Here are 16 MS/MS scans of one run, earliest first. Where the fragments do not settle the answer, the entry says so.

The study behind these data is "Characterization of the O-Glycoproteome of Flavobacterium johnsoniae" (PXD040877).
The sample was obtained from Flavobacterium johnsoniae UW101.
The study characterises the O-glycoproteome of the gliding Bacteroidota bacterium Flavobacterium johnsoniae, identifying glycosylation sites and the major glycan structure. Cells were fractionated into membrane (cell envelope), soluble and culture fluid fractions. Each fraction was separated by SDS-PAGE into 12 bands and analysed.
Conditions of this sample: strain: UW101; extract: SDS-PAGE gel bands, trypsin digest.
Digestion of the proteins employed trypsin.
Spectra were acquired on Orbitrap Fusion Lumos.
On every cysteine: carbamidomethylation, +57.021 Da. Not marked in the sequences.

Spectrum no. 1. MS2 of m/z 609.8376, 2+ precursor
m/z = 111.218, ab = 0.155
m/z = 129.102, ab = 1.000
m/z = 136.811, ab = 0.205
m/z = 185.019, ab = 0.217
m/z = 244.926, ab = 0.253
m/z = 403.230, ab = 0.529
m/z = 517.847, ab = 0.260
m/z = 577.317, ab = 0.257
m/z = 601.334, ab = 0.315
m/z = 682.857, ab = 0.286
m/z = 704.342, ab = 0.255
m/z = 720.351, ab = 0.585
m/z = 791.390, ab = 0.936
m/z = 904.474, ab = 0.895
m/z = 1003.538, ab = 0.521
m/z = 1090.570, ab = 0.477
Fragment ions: y7 = 791.390, y9 +IV = 1003.538, y10 +S = 1090.570, y1-H2O = 129.102, p-NH3++ = 601.334
Call: KSIVENQSVSK
Chance of being right: 0.90
Formula: C51H91N15O19
Explained intensity: 45%

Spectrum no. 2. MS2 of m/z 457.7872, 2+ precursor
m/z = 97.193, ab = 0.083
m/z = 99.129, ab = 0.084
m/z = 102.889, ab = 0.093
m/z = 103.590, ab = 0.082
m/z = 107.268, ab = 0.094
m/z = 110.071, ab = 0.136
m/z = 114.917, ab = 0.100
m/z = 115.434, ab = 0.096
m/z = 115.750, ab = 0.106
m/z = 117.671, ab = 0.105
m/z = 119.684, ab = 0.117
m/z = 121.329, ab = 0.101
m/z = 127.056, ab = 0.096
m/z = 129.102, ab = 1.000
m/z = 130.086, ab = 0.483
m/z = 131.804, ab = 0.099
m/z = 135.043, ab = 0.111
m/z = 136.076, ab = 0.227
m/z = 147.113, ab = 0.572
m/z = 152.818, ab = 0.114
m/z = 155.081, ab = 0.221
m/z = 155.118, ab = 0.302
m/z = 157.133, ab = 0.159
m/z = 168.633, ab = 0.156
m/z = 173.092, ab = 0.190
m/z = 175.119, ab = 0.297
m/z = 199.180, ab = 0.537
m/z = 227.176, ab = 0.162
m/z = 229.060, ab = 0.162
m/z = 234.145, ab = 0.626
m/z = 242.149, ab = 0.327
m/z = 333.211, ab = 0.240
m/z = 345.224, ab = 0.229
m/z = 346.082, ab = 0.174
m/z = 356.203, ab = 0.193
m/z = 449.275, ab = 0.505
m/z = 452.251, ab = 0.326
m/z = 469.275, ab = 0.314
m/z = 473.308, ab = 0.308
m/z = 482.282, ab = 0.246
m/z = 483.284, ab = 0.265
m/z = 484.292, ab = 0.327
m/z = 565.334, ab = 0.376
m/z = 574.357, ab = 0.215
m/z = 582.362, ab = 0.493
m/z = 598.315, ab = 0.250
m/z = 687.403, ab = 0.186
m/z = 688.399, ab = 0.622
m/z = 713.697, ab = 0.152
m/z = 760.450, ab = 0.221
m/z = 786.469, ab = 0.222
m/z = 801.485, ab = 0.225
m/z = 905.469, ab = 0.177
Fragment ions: none made
Call: unknown

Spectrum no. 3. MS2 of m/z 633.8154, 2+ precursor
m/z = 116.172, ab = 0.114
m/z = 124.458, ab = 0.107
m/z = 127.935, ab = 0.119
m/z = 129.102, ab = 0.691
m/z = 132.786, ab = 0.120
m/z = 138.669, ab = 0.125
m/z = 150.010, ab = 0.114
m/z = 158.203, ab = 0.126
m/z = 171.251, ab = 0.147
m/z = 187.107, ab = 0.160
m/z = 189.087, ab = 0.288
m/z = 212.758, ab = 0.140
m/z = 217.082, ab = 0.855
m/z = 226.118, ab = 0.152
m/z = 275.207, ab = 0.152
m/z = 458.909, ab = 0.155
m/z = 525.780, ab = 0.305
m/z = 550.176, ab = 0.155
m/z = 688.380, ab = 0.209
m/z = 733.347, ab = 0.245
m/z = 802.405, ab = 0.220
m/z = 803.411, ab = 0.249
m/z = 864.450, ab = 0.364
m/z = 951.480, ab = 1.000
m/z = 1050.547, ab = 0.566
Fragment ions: y2 +KK = 275.207, y7 = 864.450, y8 +S = 951.480, y9 +V = 1050.547, y9++ = 525.780, b2 +SE = 217.082, y1-H2O = 129.102, a2 = 189.087, internal VS = 187.107
Call: SEVSMEETVKK
Chance of being right: 0.90
Formula: C52H91N13O21S
Explained intensity: 64%

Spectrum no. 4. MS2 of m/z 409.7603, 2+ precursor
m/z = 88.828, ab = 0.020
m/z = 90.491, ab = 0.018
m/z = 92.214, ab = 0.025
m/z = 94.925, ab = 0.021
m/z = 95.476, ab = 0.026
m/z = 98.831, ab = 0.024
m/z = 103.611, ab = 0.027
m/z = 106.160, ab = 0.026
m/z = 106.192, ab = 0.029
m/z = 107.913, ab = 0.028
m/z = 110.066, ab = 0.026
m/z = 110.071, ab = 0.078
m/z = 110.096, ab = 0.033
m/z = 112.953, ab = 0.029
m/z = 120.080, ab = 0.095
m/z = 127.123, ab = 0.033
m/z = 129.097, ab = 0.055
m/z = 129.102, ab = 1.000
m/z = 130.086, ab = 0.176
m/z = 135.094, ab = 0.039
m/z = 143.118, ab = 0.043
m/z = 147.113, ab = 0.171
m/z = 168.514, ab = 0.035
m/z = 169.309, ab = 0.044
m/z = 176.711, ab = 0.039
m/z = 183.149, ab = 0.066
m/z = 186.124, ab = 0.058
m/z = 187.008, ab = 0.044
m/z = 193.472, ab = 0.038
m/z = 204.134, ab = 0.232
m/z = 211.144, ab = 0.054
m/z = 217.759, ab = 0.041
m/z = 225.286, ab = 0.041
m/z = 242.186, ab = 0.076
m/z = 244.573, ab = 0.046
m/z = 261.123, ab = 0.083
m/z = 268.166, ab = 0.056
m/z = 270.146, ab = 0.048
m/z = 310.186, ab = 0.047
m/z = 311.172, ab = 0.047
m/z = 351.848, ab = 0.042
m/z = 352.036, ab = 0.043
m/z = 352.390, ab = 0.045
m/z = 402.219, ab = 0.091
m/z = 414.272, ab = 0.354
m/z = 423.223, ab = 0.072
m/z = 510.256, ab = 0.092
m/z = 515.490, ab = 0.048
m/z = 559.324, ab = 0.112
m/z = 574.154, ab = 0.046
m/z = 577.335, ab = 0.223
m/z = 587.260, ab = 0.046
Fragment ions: y1 +K = 147.113, y2 +G = 204.134, y4 +PI = 414.272, y5 +Y = 577.335, b2 +LK = 242.186, y1-H2O = 129.102, y1-NH3 = 130.086, y2-H2O = 186.124, internal PIG = 268.166
Call: LKYPIGK
Chance of being right: 0.60

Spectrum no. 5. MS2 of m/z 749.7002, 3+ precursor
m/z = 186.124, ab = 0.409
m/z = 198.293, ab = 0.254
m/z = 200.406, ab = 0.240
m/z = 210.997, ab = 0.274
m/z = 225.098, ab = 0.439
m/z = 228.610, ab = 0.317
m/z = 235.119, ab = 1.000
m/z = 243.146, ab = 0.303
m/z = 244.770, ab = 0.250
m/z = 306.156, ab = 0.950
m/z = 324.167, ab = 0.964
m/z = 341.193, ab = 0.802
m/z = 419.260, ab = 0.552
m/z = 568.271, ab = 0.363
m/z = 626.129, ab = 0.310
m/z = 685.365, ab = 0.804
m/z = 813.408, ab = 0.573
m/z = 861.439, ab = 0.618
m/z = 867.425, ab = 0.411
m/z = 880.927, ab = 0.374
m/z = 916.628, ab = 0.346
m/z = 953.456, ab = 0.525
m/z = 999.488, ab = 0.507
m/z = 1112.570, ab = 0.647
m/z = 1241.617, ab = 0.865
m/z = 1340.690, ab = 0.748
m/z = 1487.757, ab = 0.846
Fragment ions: none made
Call: no peptide assigned

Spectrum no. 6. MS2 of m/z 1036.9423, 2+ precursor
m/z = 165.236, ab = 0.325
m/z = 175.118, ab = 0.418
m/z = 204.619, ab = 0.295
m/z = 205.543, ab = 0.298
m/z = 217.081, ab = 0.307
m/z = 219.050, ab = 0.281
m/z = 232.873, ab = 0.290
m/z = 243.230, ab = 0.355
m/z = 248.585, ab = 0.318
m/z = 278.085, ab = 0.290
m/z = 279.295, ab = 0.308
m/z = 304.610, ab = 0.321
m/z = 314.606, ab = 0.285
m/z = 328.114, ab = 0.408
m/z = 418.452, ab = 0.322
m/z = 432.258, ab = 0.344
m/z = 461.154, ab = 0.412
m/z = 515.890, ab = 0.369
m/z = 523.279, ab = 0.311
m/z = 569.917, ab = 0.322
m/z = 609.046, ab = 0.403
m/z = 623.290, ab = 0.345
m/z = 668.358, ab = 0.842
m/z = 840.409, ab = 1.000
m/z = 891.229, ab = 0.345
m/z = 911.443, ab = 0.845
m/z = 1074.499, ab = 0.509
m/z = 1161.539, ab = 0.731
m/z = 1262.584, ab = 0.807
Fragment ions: none made
Call: none found

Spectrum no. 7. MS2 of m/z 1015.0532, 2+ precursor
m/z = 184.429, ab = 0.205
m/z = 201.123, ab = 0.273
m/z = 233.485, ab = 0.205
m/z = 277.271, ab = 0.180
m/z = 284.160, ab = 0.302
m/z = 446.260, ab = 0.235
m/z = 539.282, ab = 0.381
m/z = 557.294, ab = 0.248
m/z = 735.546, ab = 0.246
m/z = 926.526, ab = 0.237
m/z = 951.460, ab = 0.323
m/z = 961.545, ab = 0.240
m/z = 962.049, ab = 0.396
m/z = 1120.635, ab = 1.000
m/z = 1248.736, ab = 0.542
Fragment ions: none made
Call: unknown

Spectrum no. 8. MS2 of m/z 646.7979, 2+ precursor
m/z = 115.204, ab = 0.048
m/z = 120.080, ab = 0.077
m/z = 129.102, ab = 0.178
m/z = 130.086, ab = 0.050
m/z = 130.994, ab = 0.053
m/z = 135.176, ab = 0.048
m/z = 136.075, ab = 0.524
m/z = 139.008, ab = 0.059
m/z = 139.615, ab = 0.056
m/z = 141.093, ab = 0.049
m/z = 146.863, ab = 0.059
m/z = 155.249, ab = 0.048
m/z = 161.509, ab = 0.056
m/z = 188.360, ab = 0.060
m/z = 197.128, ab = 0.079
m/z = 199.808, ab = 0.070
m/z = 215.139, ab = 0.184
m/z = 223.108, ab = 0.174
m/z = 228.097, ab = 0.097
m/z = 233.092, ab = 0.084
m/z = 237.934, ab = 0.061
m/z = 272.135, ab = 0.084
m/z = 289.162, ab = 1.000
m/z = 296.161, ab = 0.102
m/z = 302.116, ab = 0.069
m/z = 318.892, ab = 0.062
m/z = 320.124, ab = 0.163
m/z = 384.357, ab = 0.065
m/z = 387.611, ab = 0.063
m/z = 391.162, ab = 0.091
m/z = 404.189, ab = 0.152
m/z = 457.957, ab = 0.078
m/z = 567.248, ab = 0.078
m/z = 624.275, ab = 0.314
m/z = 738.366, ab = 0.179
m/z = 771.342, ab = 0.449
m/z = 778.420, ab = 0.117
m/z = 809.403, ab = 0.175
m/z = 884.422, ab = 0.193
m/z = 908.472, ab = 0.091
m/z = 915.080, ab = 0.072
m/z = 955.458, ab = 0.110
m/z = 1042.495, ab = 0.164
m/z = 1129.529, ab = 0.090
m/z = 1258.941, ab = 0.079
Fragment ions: none made
Call: unassigned

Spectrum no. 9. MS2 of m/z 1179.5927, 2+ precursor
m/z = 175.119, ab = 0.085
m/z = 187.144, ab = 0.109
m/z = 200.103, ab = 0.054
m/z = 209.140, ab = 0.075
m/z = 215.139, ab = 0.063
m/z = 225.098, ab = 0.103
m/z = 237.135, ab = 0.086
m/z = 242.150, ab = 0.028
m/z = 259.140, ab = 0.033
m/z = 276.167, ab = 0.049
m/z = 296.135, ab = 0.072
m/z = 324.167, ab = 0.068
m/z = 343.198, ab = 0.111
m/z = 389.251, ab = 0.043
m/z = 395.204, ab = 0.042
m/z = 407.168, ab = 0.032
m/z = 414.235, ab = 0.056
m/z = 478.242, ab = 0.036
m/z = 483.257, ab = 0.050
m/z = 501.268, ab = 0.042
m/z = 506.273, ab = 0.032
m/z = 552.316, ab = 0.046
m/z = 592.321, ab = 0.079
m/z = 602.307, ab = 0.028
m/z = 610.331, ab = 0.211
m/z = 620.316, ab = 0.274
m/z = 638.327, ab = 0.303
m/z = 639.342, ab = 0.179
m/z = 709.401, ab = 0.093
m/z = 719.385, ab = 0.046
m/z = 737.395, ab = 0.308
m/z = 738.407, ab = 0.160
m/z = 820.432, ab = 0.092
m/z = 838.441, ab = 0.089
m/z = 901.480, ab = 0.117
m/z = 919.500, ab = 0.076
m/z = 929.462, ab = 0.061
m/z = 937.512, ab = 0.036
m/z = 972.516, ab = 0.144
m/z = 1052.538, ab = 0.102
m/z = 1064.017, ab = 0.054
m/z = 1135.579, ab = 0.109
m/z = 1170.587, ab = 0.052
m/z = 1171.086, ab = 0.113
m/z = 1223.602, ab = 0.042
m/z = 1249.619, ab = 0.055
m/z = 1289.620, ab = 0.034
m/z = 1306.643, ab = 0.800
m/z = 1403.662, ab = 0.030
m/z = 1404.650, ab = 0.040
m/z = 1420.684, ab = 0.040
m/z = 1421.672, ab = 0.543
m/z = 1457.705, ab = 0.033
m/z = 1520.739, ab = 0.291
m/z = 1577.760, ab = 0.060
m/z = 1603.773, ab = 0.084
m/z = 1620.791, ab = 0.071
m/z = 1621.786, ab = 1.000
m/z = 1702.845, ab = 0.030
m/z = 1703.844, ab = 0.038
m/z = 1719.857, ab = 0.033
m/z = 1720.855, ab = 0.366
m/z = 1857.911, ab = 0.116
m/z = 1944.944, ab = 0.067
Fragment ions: none made
Call: no confident match
Seems to contain ions of: TLQASHVTVNGNYAYVSYITR/2 at m/z 1179.10, with y1 = 175.119, b2 = 215.139, y2 = 276.167, b3 = 343.198, y3 = 389.251, b4 = 414.235, b5 = 501.268, y4 = 552.316, b6 = 638.327, y5 = 639.342, b7 = 737.395, b8 = 838.441, y7 = 901.480, b9 = 937.512, y8 = 972.516, y9 = 1135.579, y10 = 1249.619, y11 = 1306.643, y12 = 1420.684, y14 = 1620.791

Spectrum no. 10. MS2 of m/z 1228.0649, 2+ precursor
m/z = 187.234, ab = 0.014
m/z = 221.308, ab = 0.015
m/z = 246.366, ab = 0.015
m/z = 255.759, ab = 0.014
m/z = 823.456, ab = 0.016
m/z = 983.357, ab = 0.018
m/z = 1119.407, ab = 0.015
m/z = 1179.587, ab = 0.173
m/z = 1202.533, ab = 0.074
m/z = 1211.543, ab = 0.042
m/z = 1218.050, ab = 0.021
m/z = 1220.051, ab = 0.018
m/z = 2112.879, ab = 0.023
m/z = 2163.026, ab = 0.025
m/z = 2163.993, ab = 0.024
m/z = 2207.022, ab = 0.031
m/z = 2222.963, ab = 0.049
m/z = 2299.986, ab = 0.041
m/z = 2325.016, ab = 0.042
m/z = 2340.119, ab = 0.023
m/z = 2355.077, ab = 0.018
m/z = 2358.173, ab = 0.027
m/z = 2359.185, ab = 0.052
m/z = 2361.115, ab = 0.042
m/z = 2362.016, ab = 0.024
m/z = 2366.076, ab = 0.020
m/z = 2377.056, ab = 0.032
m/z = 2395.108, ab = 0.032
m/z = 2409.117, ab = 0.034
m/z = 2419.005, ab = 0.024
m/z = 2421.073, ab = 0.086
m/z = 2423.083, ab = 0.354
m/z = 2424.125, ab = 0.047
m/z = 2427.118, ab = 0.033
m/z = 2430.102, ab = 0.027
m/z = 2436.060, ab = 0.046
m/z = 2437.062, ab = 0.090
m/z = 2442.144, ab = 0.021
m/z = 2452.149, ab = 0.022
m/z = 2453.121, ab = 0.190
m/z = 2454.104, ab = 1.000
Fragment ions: none made
Call: not identified

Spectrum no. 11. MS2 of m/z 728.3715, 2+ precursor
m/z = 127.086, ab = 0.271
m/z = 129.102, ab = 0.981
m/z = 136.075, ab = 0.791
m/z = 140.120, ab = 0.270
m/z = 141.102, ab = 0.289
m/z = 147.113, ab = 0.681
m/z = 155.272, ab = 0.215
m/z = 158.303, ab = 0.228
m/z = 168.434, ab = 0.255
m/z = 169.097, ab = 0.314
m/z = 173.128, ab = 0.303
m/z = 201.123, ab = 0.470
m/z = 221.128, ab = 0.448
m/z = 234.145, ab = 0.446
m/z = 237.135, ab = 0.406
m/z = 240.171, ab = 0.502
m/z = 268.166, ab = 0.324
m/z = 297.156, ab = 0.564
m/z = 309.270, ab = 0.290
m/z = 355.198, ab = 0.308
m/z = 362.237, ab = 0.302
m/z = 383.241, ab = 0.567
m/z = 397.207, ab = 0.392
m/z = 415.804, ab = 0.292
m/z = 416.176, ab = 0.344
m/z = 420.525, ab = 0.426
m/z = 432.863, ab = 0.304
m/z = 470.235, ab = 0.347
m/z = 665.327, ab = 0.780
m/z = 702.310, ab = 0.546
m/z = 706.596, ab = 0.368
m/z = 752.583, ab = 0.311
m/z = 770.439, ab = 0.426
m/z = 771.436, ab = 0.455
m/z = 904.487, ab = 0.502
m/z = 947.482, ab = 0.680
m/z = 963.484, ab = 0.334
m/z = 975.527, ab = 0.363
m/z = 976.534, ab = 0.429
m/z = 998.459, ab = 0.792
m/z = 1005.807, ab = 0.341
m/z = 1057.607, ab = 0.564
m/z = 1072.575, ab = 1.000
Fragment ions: none made
Call: none found

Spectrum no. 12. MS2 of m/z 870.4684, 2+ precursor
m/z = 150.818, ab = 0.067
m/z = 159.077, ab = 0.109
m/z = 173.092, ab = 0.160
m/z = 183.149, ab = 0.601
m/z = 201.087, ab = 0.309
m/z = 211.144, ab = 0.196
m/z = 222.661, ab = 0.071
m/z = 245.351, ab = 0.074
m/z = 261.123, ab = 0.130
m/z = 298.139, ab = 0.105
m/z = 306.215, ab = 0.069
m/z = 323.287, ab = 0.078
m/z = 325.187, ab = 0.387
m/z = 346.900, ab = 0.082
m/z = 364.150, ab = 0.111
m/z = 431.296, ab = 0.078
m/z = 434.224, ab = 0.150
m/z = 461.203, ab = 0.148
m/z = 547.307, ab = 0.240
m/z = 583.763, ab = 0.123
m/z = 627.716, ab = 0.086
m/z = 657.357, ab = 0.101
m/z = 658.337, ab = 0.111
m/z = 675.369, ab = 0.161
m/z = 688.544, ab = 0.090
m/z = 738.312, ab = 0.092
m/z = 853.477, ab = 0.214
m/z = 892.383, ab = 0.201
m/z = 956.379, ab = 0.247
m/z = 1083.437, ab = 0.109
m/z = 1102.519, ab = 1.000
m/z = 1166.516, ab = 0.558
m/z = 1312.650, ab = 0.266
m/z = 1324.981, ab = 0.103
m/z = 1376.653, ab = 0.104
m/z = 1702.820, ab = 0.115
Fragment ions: none made
Call: none found

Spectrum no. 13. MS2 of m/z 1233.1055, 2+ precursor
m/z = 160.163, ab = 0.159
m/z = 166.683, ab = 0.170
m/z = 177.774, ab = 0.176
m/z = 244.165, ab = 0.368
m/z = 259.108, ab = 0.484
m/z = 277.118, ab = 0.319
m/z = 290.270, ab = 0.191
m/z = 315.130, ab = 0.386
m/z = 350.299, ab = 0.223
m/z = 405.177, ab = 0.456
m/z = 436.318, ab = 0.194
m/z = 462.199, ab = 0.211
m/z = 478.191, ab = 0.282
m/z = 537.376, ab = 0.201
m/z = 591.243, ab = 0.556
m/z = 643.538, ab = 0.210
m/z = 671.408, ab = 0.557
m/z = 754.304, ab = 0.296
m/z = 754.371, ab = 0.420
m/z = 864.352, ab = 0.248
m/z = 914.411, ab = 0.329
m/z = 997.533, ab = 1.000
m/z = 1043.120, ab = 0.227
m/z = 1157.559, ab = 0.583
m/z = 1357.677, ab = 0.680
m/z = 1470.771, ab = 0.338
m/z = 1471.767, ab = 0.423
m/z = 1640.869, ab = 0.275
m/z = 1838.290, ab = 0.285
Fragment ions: none made
Call: unidentified

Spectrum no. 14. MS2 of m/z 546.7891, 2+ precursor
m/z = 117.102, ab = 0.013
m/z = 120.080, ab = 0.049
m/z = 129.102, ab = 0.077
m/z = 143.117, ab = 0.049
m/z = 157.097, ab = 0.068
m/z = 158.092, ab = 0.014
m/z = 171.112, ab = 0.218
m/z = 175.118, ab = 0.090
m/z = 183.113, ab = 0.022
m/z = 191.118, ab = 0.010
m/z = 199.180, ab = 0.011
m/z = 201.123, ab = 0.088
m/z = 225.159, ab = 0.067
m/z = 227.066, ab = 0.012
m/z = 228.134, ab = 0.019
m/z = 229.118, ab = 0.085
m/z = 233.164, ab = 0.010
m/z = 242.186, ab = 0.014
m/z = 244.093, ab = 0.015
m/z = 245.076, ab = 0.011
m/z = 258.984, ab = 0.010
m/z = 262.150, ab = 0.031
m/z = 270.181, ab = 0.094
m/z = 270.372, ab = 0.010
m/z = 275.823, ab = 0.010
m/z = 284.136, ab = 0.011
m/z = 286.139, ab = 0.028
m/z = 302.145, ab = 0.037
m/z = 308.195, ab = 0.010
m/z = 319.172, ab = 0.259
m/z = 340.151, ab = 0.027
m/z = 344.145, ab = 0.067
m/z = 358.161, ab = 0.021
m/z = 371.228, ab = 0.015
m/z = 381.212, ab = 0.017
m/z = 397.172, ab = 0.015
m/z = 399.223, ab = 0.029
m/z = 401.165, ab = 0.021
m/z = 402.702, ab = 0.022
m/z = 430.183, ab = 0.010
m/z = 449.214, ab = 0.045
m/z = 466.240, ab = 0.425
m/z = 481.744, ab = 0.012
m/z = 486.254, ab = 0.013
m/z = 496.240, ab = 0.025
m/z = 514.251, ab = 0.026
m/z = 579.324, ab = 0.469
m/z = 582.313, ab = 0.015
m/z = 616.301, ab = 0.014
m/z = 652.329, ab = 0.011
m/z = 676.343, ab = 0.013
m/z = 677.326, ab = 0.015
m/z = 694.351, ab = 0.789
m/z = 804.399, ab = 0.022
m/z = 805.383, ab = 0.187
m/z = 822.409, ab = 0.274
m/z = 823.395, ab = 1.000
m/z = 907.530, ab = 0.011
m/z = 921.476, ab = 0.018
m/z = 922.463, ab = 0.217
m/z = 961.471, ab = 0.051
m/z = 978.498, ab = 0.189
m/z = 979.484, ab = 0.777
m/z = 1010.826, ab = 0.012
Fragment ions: y1 +R = 175.118, y5 = 694.351, y7 +DL = 922.463, b1 +[+42.0106]-K = 171.112, b2 +D = 286.139, b3 +L = 399.223, y1-NH3 = 158.092, y5-H2O = 676.343, y5-NH3 = 677.326, b3-H2O = 381.212, a1 = 143.117, a3 = 371.228
Call: [+42.0106]-KDLYENLR
Chance of being right: 0.55

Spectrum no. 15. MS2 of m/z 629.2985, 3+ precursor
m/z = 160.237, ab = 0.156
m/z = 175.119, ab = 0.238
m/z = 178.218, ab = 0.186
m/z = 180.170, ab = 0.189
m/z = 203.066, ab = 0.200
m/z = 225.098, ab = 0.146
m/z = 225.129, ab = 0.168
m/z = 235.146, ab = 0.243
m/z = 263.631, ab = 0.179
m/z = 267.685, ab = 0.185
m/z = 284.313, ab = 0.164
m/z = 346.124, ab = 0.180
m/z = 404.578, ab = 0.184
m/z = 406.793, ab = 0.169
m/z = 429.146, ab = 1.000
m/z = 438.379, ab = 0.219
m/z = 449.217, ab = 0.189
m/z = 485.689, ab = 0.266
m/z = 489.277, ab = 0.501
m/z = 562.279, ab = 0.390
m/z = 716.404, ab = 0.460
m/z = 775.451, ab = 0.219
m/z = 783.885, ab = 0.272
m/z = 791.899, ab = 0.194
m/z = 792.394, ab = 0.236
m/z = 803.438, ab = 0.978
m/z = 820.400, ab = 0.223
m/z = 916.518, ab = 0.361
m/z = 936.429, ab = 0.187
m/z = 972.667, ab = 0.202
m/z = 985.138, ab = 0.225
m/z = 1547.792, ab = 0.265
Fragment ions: none made
Call: unknown

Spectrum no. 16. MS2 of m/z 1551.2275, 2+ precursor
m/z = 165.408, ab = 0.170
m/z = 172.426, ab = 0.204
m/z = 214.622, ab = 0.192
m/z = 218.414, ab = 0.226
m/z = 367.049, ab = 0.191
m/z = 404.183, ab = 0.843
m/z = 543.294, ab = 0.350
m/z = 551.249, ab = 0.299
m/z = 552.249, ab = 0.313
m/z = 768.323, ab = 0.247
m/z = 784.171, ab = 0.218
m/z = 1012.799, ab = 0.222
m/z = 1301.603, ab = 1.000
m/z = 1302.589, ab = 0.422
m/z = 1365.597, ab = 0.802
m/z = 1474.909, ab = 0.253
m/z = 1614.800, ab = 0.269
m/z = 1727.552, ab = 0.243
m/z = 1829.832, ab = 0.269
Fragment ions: none made
Call: unassigned